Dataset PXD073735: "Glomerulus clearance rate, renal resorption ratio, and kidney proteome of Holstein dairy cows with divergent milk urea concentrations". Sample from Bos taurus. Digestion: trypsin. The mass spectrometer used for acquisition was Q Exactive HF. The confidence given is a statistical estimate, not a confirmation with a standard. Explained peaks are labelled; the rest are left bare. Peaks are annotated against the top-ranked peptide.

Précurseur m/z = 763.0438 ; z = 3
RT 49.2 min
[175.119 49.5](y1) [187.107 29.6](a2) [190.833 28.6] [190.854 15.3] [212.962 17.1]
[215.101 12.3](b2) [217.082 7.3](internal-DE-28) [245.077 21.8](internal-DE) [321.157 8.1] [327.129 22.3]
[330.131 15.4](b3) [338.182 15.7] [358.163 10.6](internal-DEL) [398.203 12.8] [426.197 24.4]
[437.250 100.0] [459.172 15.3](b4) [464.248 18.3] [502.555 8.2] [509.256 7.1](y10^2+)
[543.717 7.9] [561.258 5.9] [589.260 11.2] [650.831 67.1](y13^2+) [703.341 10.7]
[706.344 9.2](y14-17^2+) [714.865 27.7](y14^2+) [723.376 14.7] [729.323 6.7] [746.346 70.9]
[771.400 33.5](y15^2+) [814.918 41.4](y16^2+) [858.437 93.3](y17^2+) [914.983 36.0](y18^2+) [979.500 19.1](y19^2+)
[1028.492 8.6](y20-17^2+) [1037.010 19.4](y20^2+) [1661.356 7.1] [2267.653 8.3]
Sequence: DVDELSSLQPSVGSPSRPSSSR
Estimated probability: 0.90
Close rivals: -
Mods: none; Elemental formula: C93H155N29O38; Precursor error: +0.3 ppm; Intensity explained: 56%; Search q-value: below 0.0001; Precursor neutral mass: 2286.110 Da; Stretches of unproven order: D1-V2, P10-V12, G13-S21